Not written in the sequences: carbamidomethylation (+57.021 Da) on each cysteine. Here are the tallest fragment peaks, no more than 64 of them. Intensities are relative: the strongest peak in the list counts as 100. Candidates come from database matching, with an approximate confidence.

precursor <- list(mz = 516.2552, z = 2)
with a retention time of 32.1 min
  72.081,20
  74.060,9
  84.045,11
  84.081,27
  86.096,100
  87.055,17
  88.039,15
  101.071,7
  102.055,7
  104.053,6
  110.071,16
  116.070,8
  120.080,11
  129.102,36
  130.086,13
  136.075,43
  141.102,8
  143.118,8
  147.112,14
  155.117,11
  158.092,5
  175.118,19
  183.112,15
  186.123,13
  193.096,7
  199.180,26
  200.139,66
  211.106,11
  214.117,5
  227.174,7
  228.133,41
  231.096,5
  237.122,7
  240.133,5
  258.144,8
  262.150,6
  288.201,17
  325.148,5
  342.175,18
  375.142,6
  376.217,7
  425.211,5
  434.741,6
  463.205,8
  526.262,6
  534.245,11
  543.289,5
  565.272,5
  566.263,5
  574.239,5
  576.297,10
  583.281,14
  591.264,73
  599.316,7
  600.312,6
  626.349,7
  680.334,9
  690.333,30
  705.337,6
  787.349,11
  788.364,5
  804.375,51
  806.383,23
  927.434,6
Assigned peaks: y(1) at 175.118, y(4) at 463.205, y(5) at 534.245, y(6) at 591.264, y(7) at 690.333, y(8) at 804.375, b(2) at 228.133, b(3) at 342.175, y(1)-NH3 at 158.092, y(3)-NH3 at 375.142, y(6)-NH3 at 574.239, y(8)-NH3 at 787.349, b(2)-NH3 at 211.106, b(3)-NH3 at 325.148, a(1) at 87.055, a(2) at 200.139, int(NV-CO) at 186.123, int(NV) at 214.117, V immonium at 72.081, L/I immonium at 86.096
Possible sequences:
- NLNVGAACGR (99%)
Modified residues: only the fixed ones
Molecular formula: C40H70N16O14S
Calculated monoisotopic mass: 1030.4978 Da
Explained intensity: 52%
Bonds covered: 6 of 9
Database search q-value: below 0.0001
Taxon: Mytilus edulis
Measured neutral mass: 1030.496 Da
Order taken from the database: N1-L2, A7-G9

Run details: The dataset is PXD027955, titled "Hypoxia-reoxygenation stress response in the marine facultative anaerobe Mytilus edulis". Sample origin: Mytilus edulis. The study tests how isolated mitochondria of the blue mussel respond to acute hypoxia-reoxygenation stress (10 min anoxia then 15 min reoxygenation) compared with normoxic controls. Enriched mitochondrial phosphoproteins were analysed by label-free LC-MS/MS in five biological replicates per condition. Proteolysis: trypsin. Spectra were acquired on Q Exactive.